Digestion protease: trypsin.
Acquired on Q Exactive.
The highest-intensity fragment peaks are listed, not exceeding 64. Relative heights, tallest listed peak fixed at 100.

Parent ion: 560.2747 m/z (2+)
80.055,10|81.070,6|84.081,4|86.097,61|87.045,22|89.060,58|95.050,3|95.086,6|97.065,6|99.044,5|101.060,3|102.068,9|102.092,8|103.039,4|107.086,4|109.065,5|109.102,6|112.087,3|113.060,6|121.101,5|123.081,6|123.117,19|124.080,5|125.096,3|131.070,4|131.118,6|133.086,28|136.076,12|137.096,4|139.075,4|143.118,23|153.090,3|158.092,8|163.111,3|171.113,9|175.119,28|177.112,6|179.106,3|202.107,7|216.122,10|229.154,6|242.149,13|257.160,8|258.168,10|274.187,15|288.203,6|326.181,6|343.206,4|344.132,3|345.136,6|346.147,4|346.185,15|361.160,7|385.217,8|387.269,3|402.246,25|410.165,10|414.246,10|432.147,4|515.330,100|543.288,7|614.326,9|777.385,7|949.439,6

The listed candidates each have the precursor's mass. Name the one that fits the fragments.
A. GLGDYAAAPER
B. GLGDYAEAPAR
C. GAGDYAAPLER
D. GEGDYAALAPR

GLGDYAEAPAR, listed as B.

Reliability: confident, 99%
Assigned peaks: imm(L/I) at 86.097, imm(R-17) at 112.087, imm(Y) at 136.076, a2 at 143.118, y1-17 at 158.092, b2 at 171.113, y1 at 175.119, y3-17 at 326.181, y3 at 343.206, y4 at 414.246, y5 at 543.288, y6 at 614.326, y7 at 777.385, y9 at 949.439